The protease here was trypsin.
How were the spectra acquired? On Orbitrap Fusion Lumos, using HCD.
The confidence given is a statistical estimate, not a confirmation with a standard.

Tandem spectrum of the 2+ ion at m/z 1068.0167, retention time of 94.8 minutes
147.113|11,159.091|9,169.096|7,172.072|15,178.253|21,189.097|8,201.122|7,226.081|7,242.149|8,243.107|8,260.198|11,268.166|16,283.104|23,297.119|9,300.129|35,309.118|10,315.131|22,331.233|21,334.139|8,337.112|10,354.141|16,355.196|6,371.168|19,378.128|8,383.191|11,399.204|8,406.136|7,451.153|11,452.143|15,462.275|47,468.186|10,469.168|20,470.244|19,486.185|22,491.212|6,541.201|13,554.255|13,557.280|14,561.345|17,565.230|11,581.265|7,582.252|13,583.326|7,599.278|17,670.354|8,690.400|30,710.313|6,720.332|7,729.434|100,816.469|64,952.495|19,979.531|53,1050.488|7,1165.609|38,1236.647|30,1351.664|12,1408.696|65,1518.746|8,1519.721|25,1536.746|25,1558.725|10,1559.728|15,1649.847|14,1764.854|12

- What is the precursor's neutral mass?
  M = (m/z − 1.00728) × 2 = 2134.019 Da.

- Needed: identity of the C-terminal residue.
  Lysine, i.e. K.

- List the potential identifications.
  - GNQADIQGDAWYSPAVMALK (confidence 99%)

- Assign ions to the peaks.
  y1 147.11, y2 260.20, y3 331.23, y4 462.28, y5 561.35, y7 729.43, y8 816.47, y9 979.53, y10 1165.61, y11 1236.65, y12 1351.66, y13 1408.70, y14 1536.75, y15 1649.85, y16 1764.85, b2 172.07, b3 300.13, b4 371.17, b6 599.28, y14-H2O 1518.75, y14-NH3 1519.72, b3-NH3 283.10, b4-NH3 354.14, b5-H2O 468.19, b5-NH3 469.17, b6-H2O 581.27, b6-NH3 582.25, b7-NH3 710.31, int. PA 169.10, int. IQ 242.15, int. NQ 243.11, int. PAV 268.17, int. QAD 315.13, int. SPAV 355.20, int. PAVM 399.20, int. PAVMA 470.24, int. PAVMAL 583.33, W immonium 159.09

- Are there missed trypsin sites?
  No, none.

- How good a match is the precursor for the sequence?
  Referenced to the computed m/z of 1068.0149, the error is +1.6 ppm.

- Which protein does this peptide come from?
  SLH domain-containing protein (Moth_2088, Q2RGQ8), residues 65 to 84 (shared; other genes: 2).